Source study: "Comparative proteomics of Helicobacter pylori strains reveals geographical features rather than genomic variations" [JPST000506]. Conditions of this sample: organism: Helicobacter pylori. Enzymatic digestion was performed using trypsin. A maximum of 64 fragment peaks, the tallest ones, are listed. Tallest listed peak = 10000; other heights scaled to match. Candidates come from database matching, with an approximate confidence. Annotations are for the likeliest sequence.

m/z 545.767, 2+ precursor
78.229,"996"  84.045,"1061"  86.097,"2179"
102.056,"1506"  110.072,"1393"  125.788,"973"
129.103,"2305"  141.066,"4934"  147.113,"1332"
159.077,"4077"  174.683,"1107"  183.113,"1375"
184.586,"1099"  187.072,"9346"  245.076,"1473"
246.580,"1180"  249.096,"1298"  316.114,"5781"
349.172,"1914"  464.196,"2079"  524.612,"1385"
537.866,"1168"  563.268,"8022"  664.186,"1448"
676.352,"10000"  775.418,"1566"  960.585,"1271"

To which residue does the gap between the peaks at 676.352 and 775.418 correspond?
The gap is 99.066, which matches valine (V), residue mass 99.068.

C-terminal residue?
It is lysine (K).

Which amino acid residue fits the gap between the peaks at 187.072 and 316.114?
The difference is 129.042, which corresponds to glutamate (E), residue mass 129.043.

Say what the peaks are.
m/z 147.113: y1 +K
m/z 349.172: y3 +SD
m/z 464.196: y4 +D
m/z 563.268: y5 +V
m/z 676.352: y6 +I
m/z 775.418: y7 +V
m/z 187.072: b2 +AD
m/z 316.114: b3 +E
m/z 129.103: y1-H2O
m/z 159.077: a2
m/z 245.076: int DE
m/z 84.045: imm(E-H2O)
m/z 86.097: imm(L/I)
m/z 102.056: imm(E)

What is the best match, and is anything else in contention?
ADEVIVDSDK (99%)

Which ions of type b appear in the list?
b2 and b3.